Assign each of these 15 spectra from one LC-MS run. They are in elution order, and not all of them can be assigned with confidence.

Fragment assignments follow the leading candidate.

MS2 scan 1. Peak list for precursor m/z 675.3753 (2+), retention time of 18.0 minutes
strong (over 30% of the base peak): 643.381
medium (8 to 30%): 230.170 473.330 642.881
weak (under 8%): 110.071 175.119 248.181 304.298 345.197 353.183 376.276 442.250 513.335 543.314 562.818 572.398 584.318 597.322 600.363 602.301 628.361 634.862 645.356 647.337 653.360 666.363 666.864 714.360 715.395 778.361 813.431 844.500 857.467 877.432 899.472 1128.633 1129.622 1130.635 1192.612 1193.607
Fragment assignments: {"y1": 376.276, "y2": 473.330, "y3": 572.398, "b5": 778.361, "b6": 877.432, "b2-CH4SO": 442.250, "b5-CH4SO": 714.360, "b6-CH4SO": 813.431, "precursor-CH4SO^2": 643.381, "precursor-NH3^2": 666.864, "cleaved tag": 230.170}
Assignment: [+229.1629]-M[+15.9949]ENSAVPK[+229.1629]
Estimated confidence: 90%
Modified residues: a TMT 6/10/11-plex tag on the N-terminus, oxidation on M1 and a TMT 6/10/11-plex tag on K8
Calculated monoisotopic mass: 1348.7426 Da
Error: -4.9 ppm
Explained intensity: 67%
Bond coverage: 3 of 7
Protein match: Splicing factor 3b, subunit 2 (Predicted), isoform CRA_a (Sf3b2, A6HZ38)
Protein positions: 396-403

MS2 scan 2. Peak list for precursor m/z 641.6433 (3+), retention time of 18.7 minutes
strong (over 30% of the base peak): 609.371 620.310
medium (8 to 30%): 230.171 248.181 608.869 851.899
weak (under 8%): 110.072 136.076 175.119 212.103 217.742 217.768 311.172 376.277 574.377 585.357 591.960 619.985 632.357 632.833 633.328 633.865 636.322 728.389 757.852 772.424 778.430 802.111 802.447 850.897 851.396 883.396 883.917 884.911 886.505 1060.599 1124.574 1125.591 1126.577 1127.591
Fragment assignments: {"y1": 175.119, "y7-H2O": 851.396, "precursor-CH4SO^3": 620.310, "imm Y": 136.076, "cleaved tag": 230.171}
Assignment: [+229.1629]-K[+229.1629]M[+15.9949]C[+57.0215]C[+57.0215]C[+57.0215]SYNIGR
Estimated confidence: 60%
Lower-ranked matches: something unlisted (confidence 40%)

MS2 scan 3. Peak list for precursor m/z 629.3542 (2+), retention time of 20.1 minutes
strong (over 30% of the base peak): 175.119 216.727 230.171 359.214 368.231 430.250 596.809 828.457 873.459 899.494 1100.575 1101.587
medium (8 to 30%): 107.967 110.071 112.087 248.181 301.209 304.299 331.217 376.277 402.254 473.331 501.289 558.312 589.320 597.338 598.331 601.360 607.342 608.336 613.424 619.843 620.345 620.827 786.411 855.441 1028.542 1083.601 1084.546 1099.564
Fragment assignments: {"y1": 175.119, "y8": 828.457, "y9": 899.494, "b1": 359.214, "b2": 430.250, "b6": 786.411, "b7": 873.459, "b9": 1083.601, "y3-NH3": 368.231, "b7-H2O": 855.441, "a1": 331.217, "a2": 402.254, "precursor-H2O^2": 620.345, "imm R-NH3": 112.087, "cleaved tag": 230.171}
Assignment: [+229.1629]-EAPGTTSPLR
Estimated confidence: 98%
Modified residues: a TMT 6/10/11-plex tag on the N-terminus
Calculated monoisotopic mass: 1256.6928 Da
Error: +0.9 ppm
Explained intensity: 51%
Bond coverage: 5 of 9
Protein match: RAS protein activator like 1 (Rasal1, D3ZHY9)
Protein positions: 188-197

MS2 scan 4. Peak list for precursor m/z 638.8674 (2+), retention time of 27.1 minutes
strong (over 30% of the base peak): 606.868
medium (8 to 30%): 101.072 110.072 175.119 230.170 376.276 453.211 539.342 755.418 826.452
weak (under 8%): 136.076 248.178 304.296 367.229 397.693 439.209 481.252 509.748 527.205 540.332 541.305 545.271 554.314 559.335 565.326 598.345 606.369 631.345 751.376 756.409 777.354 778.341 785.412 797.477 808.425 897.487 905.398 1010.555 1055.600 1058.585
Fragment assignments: {"y1": 175.119, "b6-CH4SO": 797.477, "precursor-CH4SO^2": 606.868, "imm Q": 101.072, "cleaved tag": 230.170}
Assignment: [+229.1629]-NSM[+15.9949]VLALQR
Estimated confidence: 60%
Lower-ranked matches: something unlisted (confidence 40%)

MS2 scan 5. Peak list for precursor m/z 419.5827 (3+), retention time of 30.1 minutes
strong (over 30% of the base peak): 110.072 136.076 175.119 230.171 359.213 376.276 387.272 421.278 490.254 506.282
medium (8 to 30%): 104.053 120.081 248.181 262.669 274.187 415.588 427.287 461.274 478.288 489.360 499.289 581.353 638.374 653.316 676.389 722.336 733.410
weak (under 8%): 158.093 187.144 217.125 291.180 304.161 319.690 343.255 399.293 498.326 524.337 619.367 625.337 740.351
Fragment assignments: {"y1": 175.119, "y2": 274.187, "y3": 387.272, "y4^2": 262.669, "y5": 581.353, "y5^2": 291.180, "y6": 638.374, "y6^2": 319.690, "b1": 359.213, "b2": 506.282, "b3": 619.367, "b4": 676.389, "b5": 733.410, "y1-NH3": 158.093, "a2": 478.288, "imm H": 110.072, "imm F": 120.081, "cleaved tag": 230.171}
Assignment: [+229.1629]-EFLGGHIVR
Estimated confidence: 99%
Modified residues: a TMT 6/10/11-plex tag on the N-terminus
Calculated monoisotopic mass: 1255.7240 Da
Error: +1.8 ppm
Explained intensity: 60%
Bond coverage: 8 of 8
Protein match: Zinc finger protein 654 (Zfp654, D3ZMK5)
Protein positions: 553-561

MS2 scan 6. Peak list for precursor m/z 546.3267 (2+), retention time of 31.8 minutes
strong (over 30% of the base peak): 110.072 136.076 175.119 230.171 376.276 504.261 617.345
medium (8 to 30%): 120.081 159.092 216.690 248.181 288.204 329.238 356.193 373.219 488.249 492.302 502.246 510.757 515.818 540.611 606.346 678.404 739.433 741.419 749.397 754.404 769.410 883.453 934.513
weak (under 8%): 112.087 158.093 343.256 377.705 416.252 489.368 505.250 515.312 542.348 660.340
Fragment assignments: {"y1": 175.119, "y7": 749.397, "b1": 343.256, "b4": 678.404, "y1-NH3": 158.093, "imm R-NH3": 112.087, "imm F": 120.081, "cleaved tag": 230.171}
Assignment: [+229.1629]-LSTFPAAR
Estimated confidence: 90%
Modified residues: a TMT 6/10/11-plex tag on the N-terminus
Calculated monoisotopic mass: 1090.6338 Da
Error: +4.6 ppm
Explained intensity: 20%
Bond coverage: 3 of 7

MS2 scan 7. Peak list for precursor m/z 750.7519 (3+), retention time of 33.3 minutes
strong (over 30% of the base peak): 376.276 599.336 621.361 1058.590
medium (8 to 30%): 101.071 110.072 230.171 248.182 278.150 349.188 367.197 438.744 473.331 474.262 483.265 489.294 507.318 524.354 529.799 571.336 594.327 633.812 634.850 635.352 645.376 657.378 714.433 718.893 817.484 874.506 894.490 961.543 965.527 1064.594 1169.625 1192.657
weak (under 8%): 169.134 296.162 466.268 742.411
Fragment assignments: {"y1": 376.276, "y2": 507.318, "y3": 621.361, "y5": 817.484, "y6": 874.506, "y7": 961.543, "y8": 1058.590, "y8^2": 529.799, "b4": 599.336, "b7": 894.490, "b8": 965.527, "b9": 1064.594, "b10": 1192.657, "y9-NH3": 1169.625, "y10-NH3^2": 634.850, "internal PPT-H2O": 278.150, "internal PPT": 296.162, "internal PPTA": 367.197, "internal PPTAV": 466.268, "internal PPTAVQ": 594.327, "imm Q": 101.071, "cleaved tag": 230.171, "y10-NH3^2 13C": 635.352}
Assignment: [+229.1629]-GPSQPPTAVQPSGPVNMK[+229.1629]
Estimated confidence: 99%
Modified residues: a TMT 6/10/11-plex tag on the N-terminus and a TMT 6/10/11-plex tag on K18
Calculated monoisotopic mass: 2249.2244 Da
Error: +4.2 ppm
Explained intensity: 73%
Bond coverage: 11 of 17

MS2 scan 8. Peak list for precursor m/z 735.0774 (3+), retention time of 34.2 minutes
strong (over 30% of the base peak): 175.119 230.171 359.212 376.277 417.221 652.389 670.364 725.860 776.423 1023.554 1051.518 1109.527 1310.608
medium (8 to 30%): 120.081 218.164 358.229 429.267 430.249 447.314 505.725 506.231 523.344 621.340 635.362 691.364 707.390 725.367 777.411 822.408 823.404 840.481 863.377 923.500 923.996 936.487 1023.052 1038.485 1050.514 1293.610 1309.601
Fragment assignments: {"y1": 376.277, "y2": 523.344, "y3": 652.389, "y15^2": 923.500, "b1": 358.229, "b2": 429.267, "b7": 840.481, "b13^2": 776.423, "y3-NH3": 635.362, "imm F": 120.081, "cleaved tag": 230.171, "y15^2 13C": 923.996}
Assignment: [+229.1629]-QAGPASVPLRTEDEFK[+229.1629]
Estimated confidence: 90%
Modified residues: a TMT 6/10/11-plex tag on the N-terminus and a TMT 6/10/11-plex tag on K16
Calculated monoisotopic mass: 2202.2050 Da
Error: +2.4 ppm
Explained intensity: 31%
Bond coverage: 6 of 15
Protein match: Protein disulfide-isomerase A3 (Pdia3, P11598)
Protein positions: 131-146
Likely also present: [+229.1629]-EAFNMIDQNR, charge 2, m/z 733.87; its peaks: y1 175.119, y3 417.221, b2 430.249, b4 691.364, b5 822.408, b7 1050.514

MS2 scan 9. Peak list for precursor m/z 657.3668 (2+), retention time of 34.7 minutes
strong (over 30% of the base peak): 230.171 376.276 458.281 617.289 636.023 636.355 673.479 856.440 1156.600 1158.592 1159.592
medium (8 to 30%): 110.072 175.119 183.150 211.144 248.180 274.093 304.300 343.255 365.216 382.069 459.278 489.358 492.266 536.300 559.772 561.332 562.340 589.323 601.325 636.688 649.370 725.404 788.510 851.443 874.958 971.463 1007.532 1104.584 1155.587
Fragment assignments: {"y1": 376.276, "y3": 562.340, "y4": 725.404, "y5": 856.440, "y6": 971.463, "b1": 343.255, "b2": 458.281, "b3": 589.323, "a3": 561.332, "cleaved tag": 230.171}
Assignment: [+229.1629]-LDMYGEK[+229.1629]
Estimated confidence: 99%
Modified residues: a TMT 6/10/11-plex tag on the N-terminus and a TMT 6/10/11-plex tag on K7
Calculated monoisotopic mass: 1312.7103 Da
Error: +6.7 ppm
Explained intensity: 31%
Bond coverage: 5 of 6

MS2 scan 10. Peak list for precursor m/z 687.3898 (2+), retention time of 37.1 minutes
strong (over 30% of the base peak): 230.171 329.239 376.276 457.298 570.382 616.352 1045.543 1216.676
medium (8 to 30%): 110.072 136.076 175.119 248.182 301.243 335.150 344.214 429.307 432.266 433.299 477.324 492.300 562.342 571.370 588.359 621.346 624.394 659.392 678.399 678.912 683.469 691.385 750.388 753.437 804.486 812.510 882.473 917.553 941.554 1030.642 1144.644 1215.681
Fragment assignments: {"y1": 376.276, "y2": 477.324, "y3": 624.394, "y4": 753.437, "y5": 882.473, "y6": 1045.543, "b1": 329.239, "b2": 492.300, "b3": 621.346, "b4": 750.388, "a1": 301.243, "imm Y": 136.076, "cleaved tag": 230.171}
Assignment: [+229.1629]-VYEEFTK[+229.1629]
Estimated confidence: 99%
Modified residues: a TMT 6/10/11-plex tag on the N-terminus and a TMT 6/10/11-plex tag on K7
Calculated monoisotopic mass: 1372.7644 Da
Error: +0.5 ppm
Explained intensity: 35%
Bond coverage: 6 of 6
Protein match: Integrator complex subunit 4 (Ints4, A0ABK0M8R3)
Protein positions: 9-15

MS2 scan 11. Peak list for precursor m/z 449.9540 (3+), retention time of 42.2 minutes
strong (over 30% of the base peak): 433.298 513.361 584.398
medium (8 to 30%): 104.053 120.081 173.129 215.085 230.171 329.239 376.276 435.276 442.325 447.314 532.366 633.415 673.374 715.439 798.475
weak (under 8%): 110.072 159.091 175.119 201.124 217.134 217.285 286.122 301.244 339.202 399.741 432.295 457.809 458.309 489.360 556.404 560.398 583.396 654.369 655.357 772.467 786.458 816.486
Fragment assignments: {"y1": 376.276, "y2": 433.298, "y3": 532.366, "y4": 633.415, "b1": 329.239, "b2": 442.325, "b3": 513.361, "b4": 584.398, "b5": 715.439, "b6": 816.486, "b6-H2O": 798.475, "a1": 301.244, "a4": 556.404, "internal TV-CO": 173.129, "internal TV": 201.124, "imm M": 104.053, "cleaved tag": 230.171}
Assignment: [+229.1629]-VIAAMTVGK[+229.1629]
Estimated confidence: 99%
Modified residues: a TMT 6/10/11-plex tag on the N-terminus and a TMT 6/10/11-plex tag on K9
Calculated monoisotopic mass: 1346.8361 Da
Error: +3.0 ppm
Explained intensity: 77%
Bond coverage: 8 of 8
Protein match: AP-2 complex subunit beta (Ap2b1, P62944)
Protein positions: 37-45

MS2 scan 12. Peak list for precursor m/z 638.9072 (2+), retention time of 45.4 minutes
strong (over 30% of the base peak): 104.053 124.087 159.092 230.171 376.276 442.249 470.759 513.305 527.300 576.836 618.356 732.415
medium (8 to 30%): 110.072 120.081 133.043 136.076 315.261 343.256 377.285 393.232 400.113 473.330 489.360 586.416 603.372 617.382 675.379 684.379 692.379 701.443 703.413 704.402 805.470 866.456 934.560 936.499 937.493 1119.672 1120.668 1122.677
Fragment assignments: {"y1": 376.276, "y2": 489.360, "y3": 586.416, "y6": 934.560, "b1": 343.256, "a1": 315.261, "imm F": 120.081, "cleaved tag": 230.171}
Assignment: [+229.1629]-LFNSPLK[+229.1629]
Estimated confidence: 50%
Lower-ranked matches: [+229.1629]-LFSPNIK[+229.1629] (confidence 5%); something unlisted (confidence 45%)
Another sequence also explains some of the peaks.

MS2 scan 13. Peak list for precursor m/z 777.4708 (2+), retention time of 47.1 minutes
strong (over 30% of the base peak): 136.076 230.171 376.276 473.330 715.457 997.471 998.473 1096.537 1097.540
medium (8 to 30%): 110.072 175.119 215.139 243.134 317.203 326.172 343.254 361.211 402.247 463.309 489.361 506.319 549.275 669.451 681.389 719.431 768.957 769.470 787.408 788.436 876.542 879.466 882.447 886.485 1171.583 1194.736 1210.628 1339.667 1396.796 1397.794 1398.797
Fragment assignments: {"y1": 376.276, "y2": 463.309, "y6": 876.542, "b1": 317.203, "precursor-NH3^2": 768.957, "cleaved tag": 230.171}
Assignment: [+229.1629]-STFISNVLSK[+229.1629]
Estimated confidence: 90%
Modified residues: a TMT 6/10/11-plex tag on the N-terminus and a TMT 6/10/11-plex tag on K10
Calculated monoisotopic mass: 1552.9230 Da
Error: +2.6 ppm
Explained intensity: 16%
Bond coverage: 4 of 9

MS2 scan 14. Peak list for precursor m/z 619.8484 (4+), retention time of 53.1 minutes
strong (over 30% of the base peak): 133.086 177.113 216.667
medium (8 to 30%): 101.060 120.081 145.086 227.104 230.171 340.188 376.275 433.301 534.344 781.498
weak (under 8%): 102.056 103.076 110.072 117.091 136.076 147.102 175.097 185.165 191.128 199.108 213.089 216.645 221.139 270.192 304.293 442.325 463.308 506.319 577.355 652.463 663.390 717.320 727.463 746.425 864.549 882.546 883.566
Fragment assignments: {"y1": 376.275, "y2": 433.301, "y3": 534.344, "y4": 663.390, "b2": 442.325, "b4": 652.463, "b5": 781.498, "b6": 882.546, "y5-CH4SO": 746.425, "b6-H2O": 864.549, "imm E": 102.056, "cleaved tag": 230.171}
Assignment: [+229.1629]-VLPLETLVTDAGEVM[+15.9949]ETGK[+229.1629]
Estimated confidence: 90%
Modified residues: a TMT 6/10/11-plex tag on the N-terminus, oxidation on M15 and a TMT 6/10/11-plex tag on K19
Calculated monoisotopic mass: 2475.3548 Da
Error: +3.9 ppm
Explained intensity: 24%
Bond coverage: 8 of 18
Protein match: Stalled ribosome sensor GCN1 (Gcn1, F1LRI5)
Protein positions: 617-635

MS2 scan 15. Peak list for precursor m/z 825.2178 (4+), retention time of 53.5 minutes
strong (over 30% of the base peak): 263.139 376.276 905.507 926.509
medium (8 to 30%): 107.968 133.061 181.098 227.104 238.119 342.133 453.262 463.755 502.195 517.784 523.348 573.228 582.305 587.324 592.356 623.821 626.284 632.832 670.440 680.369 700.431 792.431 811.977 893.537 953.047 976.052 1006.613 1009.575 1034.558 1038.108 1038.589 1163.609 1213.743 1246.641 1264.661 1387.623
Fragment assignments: {"y6": 587.324, "y9": 926.509, "y9^2": 463.755, "b4": 670.440, "b12^2": 811.977, "b15^2": 953.047, "b16^2": 1009.575, "b17^2": 1038.108}
Assignment: [+229.1629]-ILDVPVLLTEHYPQGLGPTVPELGAQGVR
Estimated confidence: 90%
Modified residues: a TMT 6/10/11-plex tag on the N-terminus
Calculated monoisotopic mass: 3296.8336 Da
Error: +2.6 ppm
Explained intensity: 25%
Bond coverage: 7 of 28

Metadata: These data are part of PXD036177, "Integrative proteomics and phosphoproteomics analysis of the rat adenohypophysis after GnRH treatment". Derived from Rattus norvegicus. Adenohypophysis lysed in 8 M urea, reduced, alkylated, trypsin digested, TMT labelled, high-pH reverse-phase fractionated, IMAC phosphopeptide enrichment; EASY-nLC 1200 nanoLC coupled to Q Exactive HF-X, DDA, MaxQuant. The sample: material: adenohypophysis; multiplexed conditions: negative control and GnRH (gonadorelin) treated. Digestion of the proteins employed trypsin. The technique used to fragment the peptides was HCD.